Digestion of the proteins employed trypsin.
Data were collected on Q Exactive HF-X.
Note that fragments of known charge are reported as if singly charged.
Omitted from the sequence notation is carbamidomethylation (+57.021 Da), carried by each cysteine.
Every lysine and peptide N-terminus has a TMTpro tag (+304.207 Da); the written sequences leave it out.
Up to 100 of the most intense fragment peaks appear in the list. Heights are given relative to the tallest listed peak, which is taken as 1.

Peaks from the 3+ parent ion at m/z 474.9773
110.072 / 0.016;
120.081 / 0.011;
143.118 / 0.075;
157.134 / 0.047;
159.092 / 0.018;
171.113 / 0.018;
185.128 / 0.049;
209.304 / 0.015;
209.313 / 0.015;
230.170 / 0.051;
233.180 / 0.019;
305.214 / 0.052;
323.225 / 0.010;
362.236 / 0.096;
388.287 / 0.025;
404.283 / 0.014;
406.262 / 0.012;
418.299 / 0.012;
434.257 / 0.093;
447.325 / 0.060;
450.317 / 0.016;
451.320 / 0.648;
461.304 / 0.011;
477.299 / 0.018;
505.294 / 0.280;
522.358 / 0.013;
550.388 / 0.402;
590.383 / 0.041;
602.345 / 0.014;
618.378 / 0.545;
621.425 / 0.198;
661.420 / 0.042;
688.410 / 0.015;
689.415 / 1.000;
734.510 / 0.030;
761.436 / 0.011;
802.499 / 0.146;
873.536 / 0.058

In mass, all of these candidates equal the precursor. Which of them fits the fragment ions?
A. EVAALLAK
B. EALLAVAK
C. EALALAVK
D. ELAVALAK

Option: C; peptide: EALALAVK. Matched fragment ions of the b and y series: 3 for A, 7 for B, 10 for C and 4 for D.

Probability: 0.99
Peak labels:
* 451.320 = y1
* 550.388 = y2
* 621.425 = y3
* 734.510 = y4
* 434.257 = b1
* 505.294 = b2
* 618.378 = b3
* 689.415 = b4
* 802.499 = b5
* 873.536 = b6
* 406.262 = a1
* 477.299 = a2
* 590.383 = a3
* 661.420 = a4
* 143.118 = int(AV-CO)
* 157.134 = int(AL-CO)
* 171.113 = int(AV)
* 185.128 = int(AL)
* 305.214 = cleaved tag